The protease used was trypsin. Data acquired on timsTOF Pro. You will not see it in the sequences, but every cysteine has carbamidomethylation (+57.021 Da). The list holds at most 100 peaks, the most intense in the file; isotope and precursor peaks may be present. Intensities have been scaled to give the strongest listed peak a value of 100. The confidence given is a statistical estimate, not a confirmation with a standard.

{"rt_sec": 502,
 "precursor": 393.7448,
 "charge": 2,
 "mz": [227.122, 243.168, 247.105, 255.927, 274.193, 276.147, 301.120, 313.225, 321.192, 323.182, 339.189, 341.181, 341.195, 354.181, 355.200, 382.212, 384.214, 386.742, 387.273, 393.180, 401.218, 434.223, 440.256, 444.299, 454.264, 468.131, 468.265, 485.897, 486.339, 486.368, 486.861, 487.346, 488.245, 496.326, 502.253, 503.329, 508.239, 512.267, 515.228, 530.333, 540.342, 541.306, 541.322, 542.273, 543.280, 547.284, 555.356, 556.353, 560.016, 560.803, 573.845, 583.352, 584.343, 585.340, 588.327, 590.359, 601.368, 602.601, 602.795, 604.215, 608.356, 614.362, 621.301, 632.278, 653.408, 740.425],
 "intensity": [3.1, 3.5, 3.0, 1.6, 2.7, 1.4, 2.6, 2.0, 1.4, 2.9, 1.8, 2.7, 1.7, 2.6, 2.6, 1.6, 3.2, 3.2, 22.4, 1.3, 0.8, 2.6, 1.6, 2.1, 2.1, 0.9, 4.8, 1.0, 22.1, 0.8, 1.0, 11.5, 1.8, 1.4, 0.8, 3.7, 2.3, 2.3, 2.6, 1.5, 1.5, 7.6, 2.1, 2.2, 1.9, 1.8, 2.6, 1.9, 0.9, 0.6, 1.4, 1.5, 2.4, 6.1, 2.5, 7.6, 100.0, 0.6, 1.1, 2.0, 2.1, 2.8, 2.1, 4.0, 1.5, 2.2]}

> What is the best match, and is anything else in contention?
GKDVIVR
Chance of being right: 95%

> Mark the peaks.
* 274.19 = y2
* 382.21 = b4-H2O
* 387.27 = y3
* 486.34 = y4
* 487.35 = y4 13C
* 583.35 = y5-H2O
* 584.34 = y5-NH3
* 601.37 = y5